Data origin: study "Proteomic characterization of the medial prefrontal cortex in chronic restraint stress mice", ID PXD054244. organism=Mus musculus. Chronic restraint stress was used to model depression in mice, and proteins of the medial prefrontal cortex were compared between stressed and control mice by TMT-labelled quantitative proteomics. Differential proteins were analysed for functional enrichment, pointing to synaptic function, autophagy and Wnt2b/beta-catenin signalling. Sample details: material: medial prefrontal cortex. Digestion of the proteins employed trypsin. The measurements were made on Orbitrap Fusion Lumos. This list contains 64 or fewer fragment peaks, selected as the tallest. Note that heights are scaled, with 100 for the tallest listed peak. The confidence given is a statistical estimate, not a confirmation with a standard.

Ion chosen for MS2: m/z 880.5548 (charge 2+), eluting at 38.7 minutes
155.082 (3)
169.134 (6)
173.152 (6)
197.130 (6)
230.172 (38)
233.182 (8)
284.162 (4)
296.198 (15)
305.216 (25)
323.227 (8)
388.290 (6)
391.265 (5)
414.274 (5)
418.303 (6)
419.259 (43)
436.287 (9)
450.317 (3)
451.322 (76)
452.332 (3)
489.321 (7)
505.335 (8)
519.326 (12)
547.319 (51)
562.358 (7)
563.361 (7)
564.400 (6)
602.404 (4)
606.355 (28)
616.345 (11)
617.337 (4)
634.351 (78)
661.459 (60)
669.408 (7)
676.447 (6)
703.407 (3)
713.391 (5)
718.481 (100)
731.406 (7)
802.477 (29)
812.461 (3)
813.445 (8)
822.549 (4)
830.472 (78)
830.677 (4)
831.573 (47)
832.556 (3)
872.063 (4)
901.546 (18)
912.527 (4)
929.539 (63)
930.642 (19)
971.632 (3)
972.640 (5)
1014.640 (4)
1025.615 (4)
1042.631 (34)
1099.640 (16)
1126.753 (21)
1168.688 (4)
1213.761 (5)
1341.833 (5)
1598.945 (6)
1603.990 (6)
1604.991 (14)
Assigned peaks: y1 at 451.322, y2 at 564.400, y3 at 661.459, y4 at 718.481, y5 at 831.573, y6 at 930.642, y8 at 1126.753, y10 at 1341.833, b1 at 419.259, b2 at 547.319, b3 at 634.351, b4 at 731.406, b5 at 830.472, b6 at 929.539, b7 at 1042.631, b8 at 1099.640, b3-H2O at 616.345, b4-H2O at 713.391, b5-H2O at 812.461, b5-NH3 at 813.445, b6-NH3 at 912.527, a1 at 391.265, a2 at 519.326, a3 at 606.355, a4 at 703.407, a5 at 802.477, a6 at 901.546, internal GP at 155.082, internal PV-CO at 169.134, internal PV at 197.130, internal SPV at 284.162, internal PVV at 296.198, tag ion at 305.216
Assignment: [+304.2071]-NQSPVVLGPIK[+304.2071]
Probability: 99%
Runners-up: -
Modifications: a TMTpro tag on the N-terminus and a TMTpro tag on K11
Molecular formula: C68[13C]14H140N16[15N]4O21
Calculated mass: 1759.0853 Da
Precursor error: +5.5 ppm
Bond coverage: 10 of 10
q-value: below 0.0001
Protein: Microtubule-associated protein 6 (Map6, Q7TSJ2)
Protein positions: 830-840
Residues whose order the peaks leave open: none